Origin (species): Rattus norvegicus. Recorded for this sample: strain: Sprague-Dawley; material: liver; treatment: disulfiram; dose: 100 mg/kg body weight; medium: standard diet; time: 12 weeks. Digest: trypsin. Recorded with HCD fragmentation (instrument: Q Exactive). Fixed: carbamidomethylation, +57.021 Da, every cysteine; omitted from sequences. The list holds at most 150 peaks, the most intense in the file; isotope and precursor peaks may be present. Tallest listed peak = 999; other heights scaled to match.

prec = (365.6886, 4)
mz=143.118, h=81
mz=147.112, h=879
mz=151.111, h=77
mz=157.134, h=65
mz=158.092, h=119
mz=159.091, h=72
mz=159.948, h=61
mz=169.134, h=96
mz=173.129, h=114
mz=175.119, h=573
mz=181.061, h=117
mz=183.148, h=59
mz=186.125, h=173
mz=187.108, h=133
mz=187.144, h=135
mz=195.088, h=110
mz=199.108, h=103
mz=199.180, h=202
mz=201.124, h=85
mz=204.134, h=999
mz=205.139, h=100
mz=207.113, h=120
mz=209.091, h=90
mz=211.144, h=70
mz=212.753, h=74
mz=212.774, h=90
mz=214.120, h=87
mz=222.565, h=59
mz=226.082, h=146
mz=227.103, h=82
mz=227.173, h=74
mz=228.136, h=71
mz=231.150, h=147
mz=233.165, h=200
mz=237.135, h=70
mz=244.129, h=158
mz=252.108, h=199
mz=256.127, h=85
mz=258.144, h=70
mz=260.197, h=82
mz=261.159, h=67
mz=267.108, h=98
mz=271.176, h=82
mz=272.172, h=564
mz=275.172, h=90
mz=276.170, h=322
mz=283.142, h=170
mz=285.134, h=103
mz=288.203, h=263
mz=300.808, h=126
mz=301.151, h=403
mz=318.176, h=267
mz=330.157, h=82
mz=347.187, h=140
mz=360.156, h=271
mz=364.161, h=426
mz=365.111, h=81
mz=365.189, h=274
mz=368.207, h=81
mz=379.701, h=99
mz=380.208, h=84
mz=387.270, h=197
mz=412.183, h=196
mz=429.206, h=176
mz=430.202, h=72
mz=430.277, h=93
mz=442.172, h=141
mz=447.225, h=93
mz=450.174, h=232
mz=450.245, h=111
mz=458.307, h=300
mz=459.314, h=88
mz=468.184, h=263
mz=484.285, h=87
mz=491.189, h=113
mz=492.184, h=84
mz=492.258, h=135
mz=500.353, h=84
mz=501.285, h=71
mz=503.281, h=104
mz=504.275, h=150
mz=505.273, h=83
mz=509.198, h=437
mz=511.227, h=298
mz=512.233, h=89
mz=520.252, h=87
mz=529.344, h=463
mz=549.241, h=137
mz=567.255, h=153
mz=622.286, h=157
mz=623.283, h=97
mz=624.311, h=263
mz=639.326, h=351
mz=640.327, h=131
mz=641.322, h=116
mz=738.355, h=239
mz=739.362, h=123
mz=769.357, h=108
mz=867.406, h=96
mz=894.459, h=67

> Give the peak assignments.
y1 +K at 147.112 | y2 +G at 204.134 | y3 +N at 318.176 | y4 +E at 447.225 | b2 +FK at 276.170 | b5 +PEH at 639.326 | b7^2+ +FL at 450.245 | y2-H2O at 186.125 | y2-NH3 at 187.108 | y3-NH3 at 301.151 | y4-H2O at 429.206 | y4-NH3 at 430.202 | b6-NH3 at 769.357 | internal-PEH at 364.161 | internal-KPEH at 492.258 | internal-PEHF at 511.227 | internal-PEHFL at 624.311 | internal-PEHFLN at 738.355 | y2 isotope at 205.139 | internal-PEHF isotope at 512.233 | b5 isotope at 640.327 | internal-PEHFLN isotope at 739.362

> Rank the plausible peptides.
FKPEHFLNENGK
Est. probability: 99%

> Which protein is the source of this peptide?
Cytochrome P450 2E1 (Cyp2e1, P05182), residues 409 to 420.